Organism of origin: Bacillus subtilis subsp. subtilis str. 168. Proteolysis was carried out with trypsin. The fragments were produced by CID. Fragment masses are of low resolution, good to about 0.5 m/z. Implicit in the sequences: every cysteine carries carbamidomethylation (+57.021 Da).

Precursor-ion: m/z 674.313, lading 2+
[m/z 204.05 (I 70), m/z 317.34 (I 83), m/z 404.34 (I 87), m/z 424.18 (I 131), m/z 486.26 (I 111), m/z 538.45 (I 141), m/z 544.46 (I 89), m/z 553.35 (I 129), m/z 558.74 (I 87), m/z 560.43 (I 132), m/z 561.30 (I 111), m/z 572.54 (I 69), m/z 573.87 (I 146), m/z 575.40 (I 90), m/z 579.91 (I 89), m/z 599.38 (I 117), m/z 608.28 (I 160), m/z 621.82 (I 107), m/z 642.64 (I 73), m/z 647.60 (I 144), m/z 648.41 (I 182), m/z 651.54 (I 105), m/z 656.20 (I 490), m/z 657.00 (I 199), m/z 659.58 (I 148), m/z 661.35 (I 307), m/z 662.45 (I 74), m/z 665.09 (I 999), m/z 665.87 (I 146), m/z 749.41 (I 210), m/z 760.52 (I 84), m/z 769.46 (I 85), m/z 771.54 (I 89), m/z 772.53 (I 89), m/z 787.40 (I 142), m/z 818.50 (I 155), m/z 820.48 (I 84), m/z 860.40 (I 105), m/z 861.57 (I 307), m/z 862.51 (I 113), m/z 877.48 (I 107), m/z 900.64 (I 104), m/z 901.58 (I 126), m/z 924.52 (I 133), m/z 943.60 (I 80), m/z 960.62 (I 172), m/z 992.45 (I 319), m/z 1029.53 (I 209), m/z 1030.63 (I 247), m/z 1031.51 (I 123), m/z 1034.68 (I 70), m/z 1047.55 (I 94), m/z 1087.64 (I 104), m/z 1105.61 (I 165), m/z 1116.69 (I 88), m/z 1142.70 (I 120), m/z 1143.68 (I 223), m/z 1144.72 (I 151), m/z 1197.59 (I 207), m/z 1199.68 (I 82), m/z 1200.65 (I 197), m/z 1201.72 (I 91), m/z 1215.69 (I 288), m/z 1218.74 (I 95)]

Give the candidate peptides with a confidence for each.
EIIDQTSHYGAN (secure, 99%)

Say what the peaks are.
mz,ion
204.05,y2
424.18,y4
561.30,y5
648.41,y6
749.41,y7
877.48,y8
992.45,y9
1105.61,y10
553.35,y10++
1218.74,y11
599.38,b5
787.40,b7
924.52,b8
1087.64,b9
1215.69,b11
1200.65,y11-H2O
769.46,b7-H2O
1197.59,b11-H2O
665.09,parent-H2O++
1201.72,y11-H2O isotope

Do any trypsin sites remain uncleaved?
It has none.

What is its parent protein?
Ornithine aminotransferase (rocD, P38021), residues 9 to 20.